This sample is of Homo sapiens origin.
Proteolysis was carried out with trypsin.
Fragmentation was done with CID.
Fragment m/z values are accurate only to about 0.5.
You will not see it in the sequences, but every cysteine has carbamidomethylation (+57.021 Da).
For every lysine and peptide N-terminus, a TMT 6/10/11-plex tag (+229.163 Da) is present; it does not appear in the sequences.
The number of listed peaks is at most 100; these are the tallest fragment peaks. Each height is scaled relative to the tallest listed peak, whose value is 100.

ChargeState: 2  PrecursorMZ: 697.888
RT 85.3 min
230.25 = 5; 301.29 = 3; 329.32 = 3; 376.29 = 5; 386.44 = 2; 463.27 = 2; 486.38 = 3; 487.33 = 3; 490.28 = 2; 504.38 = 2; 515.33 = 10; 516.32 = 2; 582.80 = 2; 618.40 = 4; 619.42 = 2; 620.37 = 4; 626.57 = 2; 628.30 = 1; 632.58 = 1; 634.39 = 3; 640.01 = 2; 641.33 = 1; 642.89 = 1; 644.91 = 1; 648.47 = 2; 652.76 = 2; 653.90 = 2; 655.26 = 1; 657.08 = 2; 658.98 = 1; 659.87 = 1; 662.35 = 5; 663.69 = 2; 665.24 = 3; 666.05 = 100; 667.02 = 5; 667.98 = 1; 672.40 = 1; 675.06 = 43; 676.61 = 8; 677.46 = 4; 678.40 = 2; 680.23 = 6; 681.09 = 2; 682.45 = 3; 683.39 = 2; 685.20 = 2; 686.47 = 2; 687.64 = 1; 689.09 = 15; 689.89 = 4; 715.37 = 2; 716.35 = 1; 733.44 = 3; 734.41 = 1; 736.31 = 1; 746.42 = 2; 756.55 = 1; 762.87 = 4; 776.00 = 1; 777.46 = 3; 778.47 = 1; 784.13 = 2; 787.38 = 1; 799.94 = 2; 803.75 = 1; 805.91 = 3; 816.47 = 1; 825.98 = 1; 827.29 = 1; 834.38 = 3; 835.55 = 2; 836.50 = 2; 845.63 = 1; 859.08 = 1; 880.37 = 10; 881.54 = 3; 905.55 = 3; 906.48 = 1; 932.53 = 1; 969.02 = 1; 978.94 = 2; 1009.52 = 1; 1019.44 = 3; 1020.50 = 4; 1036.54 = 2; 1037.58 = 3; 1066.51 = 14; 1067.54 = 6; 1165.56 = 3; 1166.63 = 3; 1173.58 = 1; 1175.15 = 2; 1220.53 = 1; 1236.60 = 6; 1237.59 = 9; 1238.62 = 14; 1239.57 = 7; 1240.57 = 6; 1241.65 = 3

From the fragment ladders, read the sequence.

Precursor m/z = 697.888, charge = 2+, neutral mass = 1393.761 Da.

y series (read from the C-terminus; start 19.018, water plus a proton):
y1 376.29: +357.27 = K(+229.16)
y2 490.28: +113.99 = N
y ion 618.40: +128.12 = perhaps Q, or A + G (order unknown)
y ion 733.44: +115.04 = perhaps D
y ion 880.37: +146.93 = F
y ion 1066.51: +186.14 = perhaps W, or A + D, or E + G, or S + V (order unknown)
From: last y ion; to: whole peptide (MH+); difference: 328.26 = V with the terminal +229.16

b ions: N-terminus first, starting mass one proton (1.007):
b1 329.32: +328.31 = V with the terminal +229.16
b ion 515.33: +186.01 = perhaps W, or A + D, or E + G, or S + V (order unknown)
b ion 662.35: +147.02 = F
b ion 777.46: +115.11 = perhaps D
b ion 834.38: +56.92 = G
b ion 905.55: +71.17 = A
b ion 1019.44: +113.89 = N
Last b -> MH+ - H2O (whole peptide): 357.32 = K(+229.16)

Combined: V[186.01]F[115.11]GANK. These steps give only the mass of each gap.

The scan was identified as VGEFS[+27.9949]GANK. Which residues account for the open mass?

186.01 Da is GE, whose residues add up to 186.064.
115.11 Da is S[+27.9949], whose residues add up to 115.027.
The whole peptide comes to 1393.761 Da, against 1393.761 measured.

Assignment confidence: 0.90
Peak labels: 376.29 = y1; 490.28 = y2; 618.40 = y4; 733.44 = y5; 880.37 = y6; 1066.51 = y8; 329.32 = b1; 515.33 = b3; 662.35 = b4; 777.46 = b5; 834.38 = b6; 905.55 = b7; 1019.44 = b8; 301.29 = a1; 634.39 = a4; 689.09 = precursor-H2O^2; 516.32 = b3 M+1; 734.41 = y5 M+1; 778.47 = b5 M+1; 835.55 = b6 M+1; 881.54 = y6 M+1; 906.48 = b7 M+1; 1067.54 = y8 M+1